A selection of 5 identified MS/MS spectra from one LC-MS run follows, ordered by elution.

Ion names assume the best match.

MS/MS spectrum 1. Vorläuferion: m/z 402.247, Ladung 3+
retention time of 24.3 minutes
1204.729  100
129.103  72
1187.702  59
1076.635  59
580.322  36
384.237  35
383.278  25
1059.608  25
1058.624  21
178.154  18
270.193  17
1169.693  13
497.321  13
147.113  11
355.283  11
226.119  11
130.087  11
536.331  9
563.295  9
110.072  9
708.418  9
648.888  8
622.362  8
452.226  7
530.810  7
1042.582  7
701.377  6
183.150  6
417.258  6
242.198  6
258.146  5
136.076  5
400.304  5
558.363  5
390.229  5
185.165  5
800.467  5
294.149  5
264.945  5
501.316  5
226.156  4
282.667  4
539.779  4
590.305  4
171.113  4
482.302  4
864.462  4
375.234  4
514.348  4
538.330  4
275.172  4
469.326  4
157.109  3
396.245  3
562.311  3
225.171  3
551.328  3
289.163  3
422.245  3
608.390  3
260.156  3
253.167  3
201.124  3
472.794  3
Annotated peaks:
  147.113 y1
  417.258 y3
  580.322 y4
  708.418 y5
  270.193 b2
  383.278 b3
  497.321 b4
  472.794 b7^2
  1058.624 b8
  129.103 y1-18
  130.087 y1-17
  562.311 y4-18
  563.295 y4-17
  253.167 b2-17
  608.390 b5-17
  242.198 a2
  355.283 a3
  469.326 a4
  396.245 prec-18^3
  1204.729 prec
  136.076 immonium Y
Hits:
#1 RLLNKYRNK - very high
Intensity explained: 48%

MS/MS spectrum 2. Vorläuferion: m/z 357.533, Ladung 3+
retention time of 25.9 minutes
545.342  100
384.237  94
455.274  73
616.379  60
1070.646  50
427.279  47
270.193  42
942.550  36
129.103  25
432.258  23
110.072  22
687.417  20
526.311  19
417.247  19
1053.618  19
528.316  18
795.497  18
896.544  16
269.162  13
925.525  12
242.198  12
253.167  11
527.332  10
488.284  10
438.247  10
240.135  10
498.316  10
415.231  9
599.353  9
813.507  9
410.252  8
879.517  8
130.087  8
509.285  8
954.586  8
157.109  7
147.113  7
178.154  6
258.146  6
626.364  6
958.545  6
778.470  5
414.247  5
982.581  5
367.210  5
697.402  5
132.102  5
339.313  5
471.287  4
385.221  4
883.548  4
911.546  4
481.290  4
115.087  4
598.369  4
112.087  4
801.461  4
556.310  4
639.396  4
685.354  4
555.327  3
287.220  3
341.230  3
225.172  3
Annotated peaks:
  132.102 y1
  269.162 y2
  556.310 y5
  685.354 y6
  258.146 b2
  240.135 b2-18
  110.072 immonium H
Hits:
#1 KEKESTVHI - high
Intensity explained: 6%
Apparently also in the isolation window: RLNAALREK (3+), giving y1 147.113, b2 270.193, b3 384.237, y3 432.258, b4 455.274, b5 526.311, y4 545.342, y5 616.379, b6 639.396, y6 687.417, b7 795.497, y7 801.461

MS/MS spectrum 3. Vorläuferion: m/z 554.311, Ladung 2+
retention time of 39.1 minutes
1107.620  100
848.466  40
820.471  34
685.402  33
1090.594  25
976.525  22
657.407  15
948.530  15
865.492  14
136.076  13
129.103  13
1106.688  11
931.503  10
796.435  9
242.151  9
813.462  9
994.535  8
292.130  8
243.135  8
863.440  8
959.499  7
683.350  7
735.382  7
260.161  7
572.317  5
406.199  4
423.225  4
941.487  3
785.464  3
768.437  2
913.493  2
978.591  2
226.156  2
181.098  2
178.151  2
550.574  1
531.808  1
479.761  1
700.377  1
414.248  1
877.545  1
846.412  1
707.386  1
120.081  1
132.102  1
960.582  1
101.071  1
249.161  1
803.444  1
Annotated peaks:
  132.102 y1
  260.161 y2
  423.225 y3
  414.248 b3
  572.317 b5
  685.402 b6
  848.466 b7
  976.525 b8
  242.151 y2-18
  243.135 y2-17
  406.199 y3-17
  959.499 b8-17
  479.761 b8-18^2
  657.407 a6
  820.471 a7
  948.530 a8
  1107.620 prec
  101.071 immonium Q
  136.076 immonium Y
Hits:
#1 REKSAIYQL - very high
Intensity explained: 67%

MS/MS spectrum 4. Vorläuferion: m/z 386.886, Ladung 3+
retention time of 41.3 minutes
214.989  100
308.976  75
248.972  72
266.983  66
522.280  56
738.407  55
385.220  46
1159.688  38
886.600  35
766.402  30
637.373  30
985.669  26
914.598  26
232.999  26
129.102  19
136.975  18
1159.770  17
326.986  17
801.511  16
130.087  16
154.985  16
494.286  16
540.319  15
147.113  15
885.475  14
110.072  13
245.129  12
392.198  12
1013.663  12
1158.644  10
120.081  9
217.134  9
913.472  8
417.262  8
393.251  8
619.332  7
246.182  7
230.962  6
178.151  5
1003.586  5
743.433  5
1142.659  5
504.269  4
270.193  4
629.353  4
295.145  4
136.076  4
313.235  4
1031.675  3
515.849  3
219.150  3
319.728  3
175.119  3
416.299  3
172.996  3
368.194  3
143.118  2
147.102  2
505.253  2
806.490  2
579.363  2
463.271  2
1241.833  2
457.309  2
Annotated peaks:
  147.113 y1
  246.182 y2
  393.251 y3
  540.319 y4
  637.373 y5
  270.193 b2
  385.220 b3
  522.280 b4
  619.332 b5
  766.402 b6
  913.472 b7
  129.102 y1-18
  130.087 y1-17
  368.194 b3-17
  504.269 b4-18
  505.253 b4-17
  494.286 a4
  738.407 a6
  885.475 a7
  1158.644 prec
  392.198 internal-PFF
  110.072 immonium H
  120.081 immonium F
Hits:
#1 RLDHPFFVK - very high
Intensity explained: 38%

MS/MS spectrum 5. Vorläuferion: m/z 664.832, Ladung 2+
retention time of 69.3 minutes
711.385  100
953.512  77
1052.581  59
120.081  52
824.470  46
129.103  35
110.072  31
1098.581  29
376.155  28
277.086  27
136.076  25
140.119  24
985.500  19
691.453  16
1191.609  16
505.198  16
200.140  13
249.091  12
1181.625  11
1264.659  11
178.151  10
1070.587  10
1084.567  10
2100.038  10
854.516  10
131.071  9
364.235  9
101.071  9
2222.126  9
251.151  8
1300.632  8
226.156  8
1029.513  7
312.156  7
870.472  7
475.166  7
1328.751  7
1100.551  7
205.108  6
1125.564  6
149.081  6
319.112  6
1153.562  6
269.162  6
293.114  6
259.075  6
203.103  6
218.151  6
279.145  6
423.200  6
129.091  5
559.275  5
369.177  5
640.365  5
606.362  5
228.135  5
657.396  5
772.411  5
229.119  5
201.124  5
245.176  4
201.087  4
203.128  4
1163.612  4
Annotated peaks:
  711.385 y5
  824.470 y6
  953.512 y7
  1052.581 y8
  1181.625 y9
  277.086 b2
  376.155 b3
  505.198 b4
  1163.612 y9-18
  259.075 b2-18
  312.156 b3-64
  249.091 a2
  201.124 internal-EV-28
  229.119 internal-EV
  136.076 immonium Y
Hits:
#1 M[Oxidation]EVELPYRYI - very high
Intensity explained: 46%

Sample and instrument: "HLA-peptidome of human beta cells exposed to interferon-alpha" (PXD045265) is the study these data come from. Origin (species): Homo sapiens. Experimental condition: strain: ECN90 beta-cell line; material: pancreatic beta cells; treatment: interferon-alpha; fraction: even HPLC fractions pool. Proteolytic digestion was not part of the sample preparation. MS instrument: Q Exactive HF.